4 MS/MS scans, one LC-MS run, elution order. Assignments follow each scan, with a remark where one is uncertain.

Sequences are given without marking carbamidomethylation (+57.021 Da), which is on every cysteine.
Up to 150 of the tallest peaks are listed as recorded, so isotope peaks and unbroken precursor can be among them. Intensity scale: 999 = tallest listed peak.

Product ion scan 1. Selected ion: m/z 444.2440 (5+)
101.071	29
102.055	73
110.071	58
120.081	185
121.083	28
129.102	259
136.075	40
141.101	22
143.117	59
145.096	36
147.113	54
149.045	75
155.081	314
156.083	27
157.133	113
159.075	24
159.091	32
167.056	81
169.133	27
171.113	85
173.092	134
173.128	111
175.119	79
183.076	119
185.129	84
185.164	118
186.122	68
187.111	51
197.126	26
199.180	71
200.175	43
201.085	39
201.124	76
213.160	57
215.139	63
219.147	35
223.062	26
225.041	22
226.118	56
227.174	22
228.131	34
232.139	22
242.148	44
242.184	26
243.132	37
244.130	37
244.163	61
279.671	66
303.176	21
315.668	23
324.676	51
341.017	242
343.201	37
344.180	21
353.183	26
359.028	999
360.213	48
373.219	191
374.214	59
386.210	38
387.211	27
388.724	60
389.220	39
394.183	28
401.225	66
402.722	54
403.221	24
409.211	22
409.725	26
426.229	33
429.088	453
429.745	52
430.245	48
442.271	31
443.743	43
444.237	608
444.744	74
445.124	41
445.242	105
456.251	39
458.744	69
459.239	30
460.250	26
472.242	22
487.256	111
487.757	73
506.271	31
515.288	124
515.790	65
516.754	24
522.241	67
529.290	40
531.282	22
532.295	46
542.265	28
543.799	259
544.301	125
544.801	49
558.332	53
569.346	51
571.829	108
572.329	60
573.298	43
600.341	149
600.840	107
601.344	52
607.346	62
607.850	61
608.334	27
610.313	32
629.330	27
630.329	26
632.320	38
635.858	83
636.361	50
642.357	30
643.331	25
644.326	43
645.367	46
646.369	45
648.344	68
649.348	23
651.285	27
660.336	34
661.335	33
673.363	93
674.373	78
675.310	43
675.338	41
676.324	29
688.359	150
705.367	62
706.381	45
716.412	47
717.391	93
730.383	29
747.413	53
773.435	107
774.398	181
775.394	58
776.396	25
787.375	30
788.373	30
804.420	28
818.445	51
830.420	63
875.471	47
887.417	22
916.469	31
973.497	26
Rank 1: no peptide assigned

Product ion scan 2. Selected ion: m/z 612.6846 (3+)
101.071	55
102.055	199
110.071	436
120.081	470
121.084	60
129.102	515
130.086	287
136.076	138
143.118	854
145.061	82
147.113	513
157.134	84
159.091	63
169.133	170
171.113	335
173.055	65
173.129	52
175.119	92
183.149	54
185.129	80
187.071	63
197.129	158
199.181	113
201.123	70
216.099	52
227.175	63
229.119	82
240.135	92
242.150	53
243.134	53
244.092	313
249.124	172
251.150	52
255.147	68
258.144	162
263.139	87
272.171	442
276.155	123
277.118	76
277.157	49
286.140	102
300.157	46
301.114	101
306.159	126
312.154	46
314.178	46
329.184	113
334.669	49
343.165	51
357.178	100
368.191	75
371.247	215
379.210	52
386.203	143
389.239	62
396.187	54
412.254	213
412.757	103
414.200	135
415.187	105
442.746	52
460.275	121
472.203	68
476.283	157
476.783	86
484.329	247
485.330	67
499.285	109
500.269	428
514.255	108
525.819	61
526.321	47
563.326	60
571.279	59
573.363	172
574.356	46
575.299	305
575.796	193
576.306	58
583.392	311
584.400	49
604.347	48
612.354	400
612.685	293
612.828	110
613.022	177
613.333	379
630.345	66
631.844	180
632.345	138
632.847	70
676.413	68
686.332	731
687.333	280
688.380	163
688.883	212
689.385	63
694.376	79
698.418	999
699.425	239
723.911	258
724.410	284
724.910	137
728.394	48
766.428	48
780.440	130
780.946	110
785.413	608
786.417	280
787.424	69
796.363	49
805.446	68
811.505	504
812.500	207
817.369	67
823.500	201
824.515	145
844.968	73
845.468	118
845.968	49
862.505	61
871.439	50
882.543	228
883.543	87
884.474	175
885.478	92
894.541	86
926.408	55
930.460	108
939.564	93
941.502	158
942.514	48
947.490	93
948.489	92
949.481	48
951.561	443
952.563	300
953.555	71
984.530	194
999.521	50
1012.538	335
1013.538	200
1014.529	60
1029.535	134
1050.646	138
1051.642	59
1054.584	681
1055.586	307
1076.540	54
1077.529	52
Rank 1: RVDISDVVGAHLLALEK at M+1
ID confidence: high, 99%
Alternative assignments: nothing close
Formula: C81H139N23O25
Share of listed intensity explained: 42%
Backbone bonds with an ion: 10 of 16
Order taken from the database: R1-V7
Assignments:
102.055 E immonium
110.071 H immonium
120.081 b2-NH3^2+
129.102 y1-H2O
130.086 y1-NH3
147.113 y1
258.144 y2-H2O
276.155 y2
277.157 y2 M+1
334.669 b6-H2O^2+
379.210 int. GAHL
389.239 y3
412.254 y7^2+
412.757 y7^2+ M+1
442.746 b8^2+
460.275 y4
476.283 y9^2+
476.783 y9^2+ M+1
525.819 y10^2+
526.321 y10^2+ M+1
573.363 y5
575.299 b11^2+
575.796 b11^2+ M+1
612.354 precursor^3+
612.685 precursor^3+ M+1
613.022 precursor^3+ M+2
631.844 b12^2+
632.345 b12^2+ M+1
632.847 b12^2+ M+2
688.380 b13^2+
688.883 b13^2+ M+1
689.385 b13^2+ M+2
723.911 b14^2+
724.410 y14-NH3^2+
724.910 y14-NH3^2+ M+1
780.440 b15^2+
780.946 b15^2+ M+1
785.413 b7
786.417 b7 M+1
787.424 b7 M+2
823.500 y7
844.968 b16^2+
845.468 b16^2+ M+1
845.968 b16^2+ M+2
884.474 b8
885.478 b8 M+1
894.541 y8
941.502 b9
951.561 y9
952.563 y9 M+1
1012.538 b10
1013.538 b10 M+1

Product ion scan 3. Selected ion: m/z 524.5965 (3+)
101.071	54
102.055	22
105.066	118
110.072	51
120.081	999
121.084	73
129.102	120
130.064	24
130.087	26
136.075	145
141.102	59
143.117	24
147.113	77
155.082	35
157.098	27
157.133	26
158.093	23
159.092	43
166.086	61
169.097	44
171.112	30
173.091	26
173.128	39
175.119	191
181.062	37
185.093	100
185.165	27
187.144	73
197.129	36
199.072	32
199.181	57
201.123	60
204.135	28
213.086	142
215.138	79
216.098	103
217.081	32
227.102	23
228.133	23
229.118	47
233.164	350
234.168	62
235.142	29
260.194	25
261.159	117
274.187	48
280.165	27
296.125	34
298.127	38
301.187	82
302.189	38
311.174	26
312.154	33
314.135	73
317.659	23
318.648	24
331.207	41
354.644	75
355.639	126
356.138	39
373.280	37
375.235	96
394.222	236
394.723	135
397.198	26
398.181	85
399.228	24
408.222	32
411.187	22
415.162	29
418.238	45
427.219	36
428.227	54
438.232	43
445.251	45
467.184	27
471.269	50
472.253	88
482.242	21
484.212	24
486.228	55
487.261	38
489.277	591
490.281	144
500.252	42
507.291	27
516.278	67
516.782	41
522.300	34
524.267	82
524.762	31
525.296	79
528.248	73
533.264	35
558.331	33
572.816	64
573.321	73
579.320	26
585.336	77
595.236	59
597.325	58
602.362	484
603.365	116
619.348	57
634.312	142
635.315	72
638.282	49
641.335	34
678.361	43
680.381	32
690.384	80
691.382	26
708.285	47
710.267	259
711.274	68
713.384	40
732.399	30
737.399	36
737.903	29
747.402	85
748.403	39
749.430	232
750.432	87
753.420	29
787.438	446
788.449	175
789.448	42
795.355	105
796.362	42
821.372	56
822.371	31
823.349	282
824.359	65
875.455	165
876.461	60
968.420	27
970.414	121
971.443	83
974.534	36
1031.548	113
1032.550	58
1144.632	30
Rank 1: no confident match

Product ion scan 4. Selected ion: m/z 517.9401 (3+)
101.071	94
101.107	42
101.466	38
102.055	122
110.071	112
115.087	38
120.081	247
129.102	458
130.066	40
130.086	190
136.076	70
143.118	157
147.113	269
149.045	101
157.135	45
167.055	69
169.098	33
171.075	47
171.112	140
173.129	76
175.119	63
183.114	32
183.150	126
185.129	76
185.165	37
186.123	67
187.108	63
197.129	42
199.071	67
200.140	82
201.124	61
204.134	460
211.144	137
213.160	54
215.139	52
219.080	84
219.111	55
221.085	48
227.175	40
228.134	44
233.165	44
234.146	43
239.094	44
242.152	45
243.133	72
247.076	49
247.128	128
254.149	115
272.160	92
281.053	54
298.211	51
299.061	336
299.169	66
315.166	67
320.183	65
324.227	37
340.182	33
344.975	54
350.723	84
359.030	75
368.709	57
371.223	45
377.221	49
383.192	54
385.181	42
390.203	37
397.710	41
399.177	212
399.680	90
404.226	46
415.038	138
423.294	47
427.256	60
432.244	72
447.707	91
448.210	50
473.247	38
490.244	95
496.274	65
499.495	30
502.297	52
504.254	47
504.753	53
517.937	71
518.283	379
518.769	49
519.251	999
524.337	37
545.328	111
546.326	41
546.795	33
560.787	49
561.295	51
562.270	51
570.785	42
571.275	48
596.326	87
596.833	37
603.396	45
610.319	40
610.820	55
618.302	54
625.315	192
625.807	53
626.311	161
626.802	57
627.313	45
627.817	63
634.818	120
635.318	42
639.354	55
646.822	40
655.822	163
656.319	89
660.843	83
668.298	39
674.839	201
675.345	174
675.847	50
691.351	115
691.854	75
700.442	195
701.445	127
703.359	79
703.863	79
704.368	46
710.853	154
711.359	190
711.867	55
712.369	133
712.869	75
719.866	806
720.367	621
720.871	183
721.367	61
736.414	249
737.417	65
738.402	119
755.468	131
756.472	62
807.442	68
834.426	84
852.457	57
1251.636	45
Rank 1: LGIQAFEPILVEGK and a calcium ion in place of two protons (+37.947 Da), position not fixed by the fragments
ID confidence: fairly high, 90%
Alternative assignments: nothing close
Assignments:
101.071 Q immonium
101.107 K immonium
102.055 E immonium
120.081 F immonium
129.102 y1-H2O
130.086 y1-NH3
143.118 a2
147.113 y1
171.112 b2
186.123 y2-H2O
187.108 y2-NH3
204.134 y2
299.169 int. GIQ
315.166 y3-H2O
324.227 int. PIL
423.294 int. PILV
432.244 y4
517.937 precursor^3+
545.328 y5
562.270 y10-NH3^2+
570.785 y10^2+
625.807 y11-H2O^2+
634.818 y11^2+
635.318 y11^2+ M+1
691.351 y12^2+
691.854 y12^2+ M+1
710.853 y13-H2O^2+
711.359 y13-NH3^2+
719.866 y13^2+
720.367 y13^2+ M+1
720.871 y13^2+ M+2
721.367 y13^2+ M+3
755.468 y7
756.472 y7 M+1

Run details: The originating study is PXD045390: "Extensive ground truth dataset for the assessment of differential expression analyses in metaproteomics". The protease used was trypsin. The instrument in this experiment was Orbitrap Exploris 480; ions were fragmented by HCD.